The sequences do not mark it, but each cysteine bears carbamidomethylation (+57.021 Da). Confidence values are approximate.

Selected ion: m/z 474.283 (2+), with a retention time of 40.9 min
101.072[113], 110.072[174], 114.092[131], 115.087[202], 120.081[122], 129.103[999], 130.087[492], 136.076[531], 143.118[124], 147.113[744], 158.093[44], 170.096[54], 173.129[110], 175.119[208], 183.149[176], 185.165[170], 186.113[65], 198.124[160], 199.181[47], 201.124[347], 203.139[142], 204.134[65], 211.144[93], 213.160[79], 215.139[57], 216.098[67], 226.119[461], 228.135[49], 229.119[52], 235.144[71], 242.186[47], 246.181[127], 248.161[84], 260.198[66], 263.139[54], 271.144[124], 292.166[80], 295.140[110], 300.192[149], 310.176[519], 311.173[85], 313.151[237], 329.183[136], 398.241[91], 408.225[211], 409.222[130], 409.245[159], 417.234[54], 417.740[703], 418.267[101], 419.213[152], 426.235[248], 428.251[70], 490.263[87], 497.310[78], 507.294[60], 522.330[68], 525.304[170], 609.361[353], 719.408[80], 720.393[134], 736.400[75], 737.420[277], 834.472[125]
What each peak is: y1-H2O at 129.103; y1 at 147.113; y7^2 at 417.740; imm Y at 136.076; y2 at 310.176; y1-NH3 at 130.087; int. PQ at 226.119; y5 at 609.361; int. SI at 201.124; y6 at 737.420; b4 at 426.235; int. PQS at 313.151; b4-H2O at 408.225; a2 at 183.149; int. IV-CO at 185.165; int. PQSIV at 525.304; int. PQ-CO at 198.124; y3 at 409.245; int. SIV at 300.192; int. QSI at 329.183; y6-NH3 at 720.393; y7 at 834.472; imm Q at 101.072; int. SI-CO at 173.129; int. PQS-H2O at 295.140; b2 at 211.144; a4 at 398.241; int. QSI-H2O at 311.173; y6-H2O at 719.408; y2-H2O at 292.166; int. IV at 213.160; int. VY-CO at 235.144; int. QSIV at 428.251; y4 at 522.330; int. QS at 216.098; int. VY at 263.139
Peptide matches: {"LPQSIVYK": "very high"}
Modifications: none | Elemental formula: C45H74N10O12 | Calculated monoisotopic mass: 946.5488 Da | Bonds covered: 7 of 7 | Measured neutral mass: 946.551 Da | Termini: one end was not made by the enzyme | Residues whose order the peaks leave open: none

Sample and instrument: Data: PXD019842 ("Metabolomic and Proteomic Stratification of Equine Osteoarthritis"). Sampled organism(s): Equus caballus. Experimental condition: material: synovial fluid; extract: ProteoMiner depleted. Protease for the digest: trypsin. Measurements were performed with Q Exactive as the instrument.